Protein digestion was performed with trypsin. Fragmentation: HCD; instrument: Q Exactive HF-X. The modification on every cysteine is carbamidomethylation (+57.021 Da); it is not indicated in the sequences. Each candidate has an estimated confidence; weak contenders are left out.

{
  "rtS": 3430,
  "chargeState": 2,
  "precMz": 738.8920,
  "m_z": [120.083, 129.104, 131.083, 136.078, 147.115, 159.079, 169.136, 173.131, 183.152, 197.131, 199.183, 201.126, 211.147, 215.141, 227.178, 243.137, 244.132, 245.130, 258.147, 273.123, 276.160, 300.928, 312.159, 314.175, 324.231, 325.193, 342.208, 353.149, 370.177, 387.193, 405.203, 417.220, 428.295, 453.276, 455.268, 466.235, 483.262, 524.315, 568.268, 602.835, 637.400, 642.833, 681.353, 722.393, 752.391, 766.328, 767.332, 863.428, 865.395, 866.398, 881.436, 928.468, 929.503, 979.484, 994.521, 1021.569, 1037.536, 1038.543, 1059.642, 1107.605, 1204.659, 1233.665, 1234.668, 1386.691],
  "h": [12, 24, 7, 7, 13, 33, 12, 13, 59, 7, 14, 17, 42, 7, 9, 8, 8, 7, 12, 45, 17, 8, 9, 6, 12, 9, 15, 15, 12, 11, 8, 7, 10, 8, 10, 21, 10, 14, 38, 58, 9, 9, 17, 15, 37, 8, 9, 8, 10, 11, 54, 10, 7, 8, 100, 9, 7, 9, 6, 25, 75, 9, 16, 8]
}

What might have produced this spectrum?
TGNPILEAIYEEK - 99%

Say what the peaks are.
147.115 y1, 276.160 y2, 405.203 y3, 568.268 y4, 681.353 y5, 752.391 y6, 881.436 y7, 994.521 y8, 1107.605 y9, 1204.659 y10, 602.835 y10(2+), 159.079 b2, 273.123 b3, 370.177 b4, 483.262 b5, 129.104 y1-H2O, 258.147 y2-H2O, 387.193 y3-H2O, 863.428 y7-H2O, 353.149 b4-NH3, 466.235 b5-NH3, 131.083 a2, 245.130 a3, 455.268 a5, 183.152 internal PI-CO, 199.183 internal IL-CO, 211.147 internal PI, 215.141 internal LE-CO, 227.178 internal IL, 243.137 internal LE, 314.175 internal LEA, 324.231 internal PIL, 325.193 internal NPI, 453.276 internal PILE, 524.315 internal PILEA, 637.400 internal PILEAI, 136.078 imm Y

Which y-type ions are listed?
y1, y2, y3, y4, y5, y6, y7, y8, y9 and y10.

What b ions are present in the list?
b2, b3, b4 and b5.

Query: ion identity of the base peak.
The peak at m/z 994.521 is y8: the last 8 residues (LEAIYEEK), charge 1+.

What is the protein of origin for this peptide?
Pyruvate:ferredoxin (Flavodoxin) oxidoreductase (nifJ, A0AAW9JV02, Carnobacterium maltaromaticum), residues 941 to 953.